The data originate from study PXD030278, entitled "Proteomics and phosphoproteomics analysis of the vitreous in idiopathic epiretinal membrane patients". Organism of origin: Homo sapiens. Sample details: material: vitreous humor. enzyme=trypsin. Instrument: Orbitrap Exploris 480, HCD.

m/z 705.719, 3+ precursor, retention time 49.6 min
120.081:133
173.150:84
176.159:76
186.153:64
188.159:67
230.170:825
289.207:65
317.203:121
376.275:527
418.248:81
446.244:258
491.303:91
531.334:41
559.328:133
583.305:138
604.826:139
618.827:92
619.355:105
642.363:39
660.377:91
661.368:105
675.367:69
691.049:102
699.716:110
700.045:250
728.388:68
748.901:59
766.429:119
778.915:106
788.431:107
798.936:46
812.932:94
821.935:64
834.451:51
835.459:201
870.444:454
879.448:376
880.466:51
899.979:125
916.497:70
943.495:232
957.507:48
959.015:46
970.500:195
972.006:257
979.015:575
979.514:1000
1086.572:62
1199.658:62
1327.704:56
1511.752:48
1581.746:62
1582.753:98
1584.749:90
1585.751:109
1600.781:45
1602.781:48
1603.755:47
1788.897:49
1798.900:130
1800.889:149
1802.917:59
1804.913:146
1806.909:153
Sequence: not identified
Measured neutral mass: 2114.135 Da